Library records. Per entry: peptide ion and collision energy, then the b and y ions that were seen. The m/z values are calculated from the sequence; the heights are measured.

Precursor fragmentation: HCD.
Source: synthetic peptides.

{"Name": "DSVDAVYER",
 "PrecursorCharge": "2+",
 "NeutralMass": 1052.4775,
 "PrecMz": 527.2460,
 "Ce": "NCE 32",
 "masses": [175.119, 203.066, 302.135, 304.162, 417.162, 467.225, 488.199, 566.293, 637.330, 752.357, 851.426],
 "heights": [14, 18, 3, 5, 5, 27, 3, 23, 47, 100, 21],
 "ann": ["y(1)", "b(2)", "b(3)", "y(2)", "b(4)", "y(3)", "b(5)", "y(4)", "y(5)", "y(6)", "y(7)"]}

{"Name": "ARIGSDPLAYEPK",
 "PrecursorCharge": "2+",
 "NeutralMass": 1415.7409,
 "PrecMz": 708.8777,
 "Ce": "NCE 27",
 "masses": [147.113, 228.146, 244.166, 373.208, 405.727, 441.246, 522.777, 536.271, 587.299, 600.310, 607.309, 810.447, 817.445, 881.484, 1044.547, 1076.526, 1173.590, 1189.610],
 "heights": [5, 3, 100, 6, 5, 9, 4, 7, 4, 74, 5, 8, 53, 25, 17, 2, 94, 3],
 "ann": ["y(1)", "b(2)", "y(2)", "y(3)", "b(8)(2+)", "b(9)(2+)", "b(10)(2+)", "y(4)", "b(11)(2+)", "b(6)", "y(5)", "b(8)", "y(7)", "b(9)", "b(10)", "y(10)", "b(11)", "y(11)"]}

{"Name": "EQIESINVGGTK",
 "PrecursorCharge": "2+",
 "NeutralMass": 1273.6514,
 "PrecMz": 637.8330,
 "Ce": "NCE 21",
 "masses": [147.113, 248.160, 258.108, 305.182, 362.203, 371.193, 452.740, 461.272, 500.235, 509.282, 573.312, 575.315, 587.267, 688.399, 700.351, 775.431, 904.473, 913.463, 1017.557],
 "heights": [3, 3, 56, 8, 36, 18, 3, 11, 4, 38, 5, 62, 3, 33, 1, 95, 100, 2, 62],
 "ann": ["y(1)", "y(2)", "b(2)", "y(3)", "y(4)", "b(3)", "y(9)(2+)", "y(5)", "b(4)", "y(10)(2+)", "y(11)(2+)", "y(6)", "b(5)", "y(7)", "b(6)", "y(8)", "y(9)", "b(8)", "y(10)"]}

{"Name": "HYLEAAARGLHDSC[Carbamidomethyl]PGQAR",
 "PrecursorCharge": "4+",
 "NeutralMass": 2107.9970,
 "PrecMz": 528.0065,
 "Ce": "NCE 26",
 "masses": [264.648, 301.130, 344.663, 407.216, 431.236, 445.558, 474.569, 522.923, 527.912, 541.791, 603.632, 610.320, 657.987, 667.834, 688.320, 711.350, 775.352, 791.365],
 "heights": [60, 20, 10, 10, 20, 50, 50, 20, 100, 10, 30, 20, 30, 10, 20, 20, 20, 20],
 "ann": ["y(5)(2+)", "b(2)", "y(6)(2+)", "b(11)(3+)", "y(4)", "b(12)(3+)", "b(13)(3+)", "y(15)(3+)", "b(14)(3+)", "b(10)(2+)", "y(17)(3+)", "b(11)(2+)", "y(18)(3+)", "b(12)(2+)", "y(6)", "b(13)(2+)", "y(7)", "b(14)(2+)"]}

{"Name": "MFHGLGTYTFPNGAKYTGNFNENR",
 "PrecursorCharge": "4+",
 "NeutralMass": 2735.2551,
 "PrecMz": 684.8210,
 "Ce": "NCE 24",
 "masses": [175.119, 289.162, 340.162, 416.175, 418.204, 504.734, 527.918, 532.247, 576.941, 578.268, 586.281, 621.797, 643.302, 657.315, 742.847, 744.350, 791.374, 793.359, 850.380, 864.908, 907.413, 915.432, 951.428, 1008.461, 1029.481, 1114.491, 1155.529],
 "heights": [2, 2, 3, 1, 1, 5, 44, 6, 9, 3, 3, 1, 2, 5, 9, 6, 100, 4, 3, 7, 7, 4, 3, 9, 1, 3, 6],
 "ann": ["y(1)", "y(2)", "y(5)(2+)", "b(3)", "y(3)", "b(9)(2+)", "y(14)(3+)", "y(4)", "y(15)(3+)", "b(10)(2+)", "b(5)", "y(10)(2+)", "b(6)", "y(11)(2+)", "y(13)(2+)", "b(7)", "y(14)(2+)", "y(6)", "y(7)", "y(15)(2+)", "b(8)", "y(16)(2+)", "y(8)", "b(9)", "b(19)(2+)", "y(9)", "b(10)"]}

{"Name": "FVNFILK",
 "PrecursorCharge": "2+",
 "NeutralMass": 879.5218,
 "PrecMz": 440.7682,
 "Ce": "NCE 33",
 "masses": [147.113, 247.144, 260.197, 361.187, 367.234, 373.281, 508.255, 520.349, 621.340, 634.392, 733.461],
 "heights": [39, 27, 67, 48, 1, 27, 5, 18, 3, 100, 41],
 "ann": ["y(1)", "b(2)", "y(2)", "b(3)", "y(6)(2+)", "y(3)", "b(4)", "y(4)", "b(5)", "y(5)", "y(6)"]}

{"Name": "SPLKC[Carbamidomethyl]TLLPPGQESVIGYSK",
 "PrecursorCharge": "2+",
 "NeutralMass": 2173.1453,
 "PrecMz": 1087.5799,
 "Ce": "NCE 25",
 "masses": [426.271, 454.230, 567.314, 687.349, 800.433, 913.518, 938.995, 1164.589, 1261.642, 1374.726, 1720.930],
 "heights": [3, 6, 3, 3, 11, 97, 3, 3, 100, 11, 3],
 "ann": ["b(4)", "y(4)", "y(5)", "b(6)", "b(7)", "b(8)", "y(17)(2+)", "y(11)", "y(12)", "y(13)", "b(16)"]}

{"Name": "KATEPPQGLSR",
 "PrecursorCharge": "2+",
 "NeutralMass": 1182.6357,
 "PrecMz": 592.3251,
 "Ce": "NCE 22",
 "masses": [175.119, 200.139, 301.187, 377.714, 430.230, 527.282, 528.278, 657.368, 754.421, 883.463, 984.511, 1009.531, 1055.548],
 "heights": [2, 14, 4, 10, 61, 3, 5, 6, 100, 10, 27, 2, 28],
 "ann": ["y(1)", "b(2)", "b(3)", "y(7)(2+)", "b(4)", "b(5)", "y(10)(2+)", "y(6)", "y(7)", "y(8)", "y(9)", "b(10)", "y(10)"]}

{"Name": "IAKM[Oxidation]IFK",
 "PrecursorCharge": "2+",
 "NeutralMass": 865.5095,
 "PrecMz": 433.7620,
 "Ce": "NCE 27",
 "masses": [147.113, 185.128, 294.181, 313.223, 341.701, 377.220, 407.265, 460.259, 554.301, 573.343, 682.396, 720.411, 753.433],
 "heights": [25, 33, 14, 4, 25, 60, 6, 8, 19, 11, 72, 11, 100],
 "ann": ["y(1)", "b(2)", "y(2)", "b(3)", "y(5)(2+)", "y(6)(2+)", "y(3)", "b(4)", "y(4)", "b(5)", "y(5)", "b(6)", "y(6)"]}

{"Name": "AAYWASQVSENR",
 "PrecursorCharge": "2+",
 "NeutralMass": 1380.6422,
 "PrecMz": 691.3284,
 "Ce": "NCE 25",
 "masses": [143.081, 175.119, 289.162, 306.145, 418.204, 492.224, 505.237, 538.760, 563.261, 604.305, 620.291, 650.293, 732.363, 778.352, 819.396, 877.420, 890.433, 964.452, 1076.512, 1239.575],
 "heights": [4, 3, 11, 32, 10, 25, 44, 20, 23, 30, 23, 4, 21, 5, 92, 9, 100, 2, 38, 4],
 "ann": ["b(2)", "y(1)", "y(2)", "b(3)", "y(3)", "b(4)", "y(4)", "y(9)(2+)", "b(5)", "y(5)", "y(10)(2+)", "b(6)", "y(6)", "b(7)", "y(7)", "b(8)", "y(8)", "b(9)", "y(9)", "y(10)"]}

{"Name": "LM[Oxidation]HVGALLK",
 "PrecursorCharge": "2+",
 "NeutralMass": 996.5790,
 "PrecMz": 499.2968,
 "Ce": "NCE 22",
 "masses": [147.113, 260.197, 261.127, 369.237, 373.281, 398.186, 442.755, 497.254, 501.340, 600.408, 625.313, 737.467, 738.397, 851.481],
 "heights": [22, 10, 49, 55, 3, 10, 37, 12, 30, 19, 3, 100, 8, 20],
 "ann": ["y(1)", "y(2)", "b(2)", "y(7)(2+)", "y(3)", "b(3)", "y(8)(2+)", "b(4)", "y(5)", "y(6)", "b(6)", "y(7)", "b(7)", "b(8)"]}

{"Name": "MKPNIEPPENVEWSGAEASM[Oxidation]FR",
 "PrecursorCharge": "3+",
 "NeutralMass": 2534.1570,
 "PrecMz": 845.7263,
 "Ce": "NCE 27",
 "masses": [175.119, 260.143, 322.187, 405.713, 469.223, 486.216, 518.760, 556.255, 575.782, 579.256, 584.323, 625.316, 627.292, 643.777, 689.837, 713.365, 756.334, 782.877, 810.418, 826.393, 827.372, 854.904, 863.380, 884.393, 890.422, 911.907, 954.943, 971.425, 990.462, 1036.513, 1138.518, 1150.556, 1157.504, 1249.625, 1286.547, 1378.667],
 "heights": [2, 17, 7, 2, 7, 2, 2, 23, 24, 19, 6, 23, 39, 1, 25, 37, 40, 29, 2, 19, 35, 7, 2, 100, 10, 46, 10, 99, 8, 12, 7, 20, 52, 11, 25, 32],
 "ann": ["y(1)", "b(2)", "y(2)", "b(7)(2+)", "y(3)", "y(9)(2+)", "b(9)(2+)", "y(4)", "b(10)(2+)", "y(10)(2+)", "b(5)", "b(11)(2+)", "y(5)", "y(11)(2+)", "b(12)(2+)", "b(6)", "y(6)", "b(13)(2+)", "b(7)", "b(14)(2+)", "y(7)", "b(15)(2+)", "y(15)(2+)", "y(8)", "b(16)(2+)", "y(16)(2+)", "b(17)(2+)", "y(9)", "b(18)(2+)", "b(9)", "y(20)(2+)", "b(10)", "y(10)", "b(11)", "y(11)", "b(12)"]}

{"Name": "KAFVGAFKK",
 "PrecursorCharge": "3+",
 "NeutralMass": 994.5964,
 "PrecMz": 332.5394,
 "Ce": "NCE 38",
 "masses": [147.113, 200.139, 275.208, 347.208, 422.276, 493.313, 503.298, 550.335, 649.403],
 "heights": [60, 27, 100, 80, 40, 13, 7, 53, 13],
 "ann": ["y(1)", "b(2)", "y(2)", "b(3)", "y(3)", "y(4)", "b(5)", "y(5)", "y(6)"]}

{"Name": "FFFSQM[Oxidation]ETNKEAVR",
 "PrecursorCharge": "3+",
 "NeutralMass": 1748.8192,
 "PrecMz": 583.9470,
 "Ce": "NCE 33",
 "masses": [175.119, 274.187, 295.144, 345.224, 409.230, 442.213, 474.267, 547.269, 611.298, 654.814, 716.405, 728.348, 801.883, 817.453, 946.495, 1093.531],
 "heights": [60, 6, 49, 26, 4, 4, 30, 19, 19, 100, 23, 98, 21, 36, 36, 15],
 "ann": ["y(1)", "y(2)", "b(2)", "y(3)", "y(7)(2+)", "b(3)", "y(4)", "y(9)(2+)", "y(10)(2+)", "y(11)(2+)", "y(6)", "y(12)(2+)", "y(13)(2+)", "y(7)", "y(8)", "y(9)"]}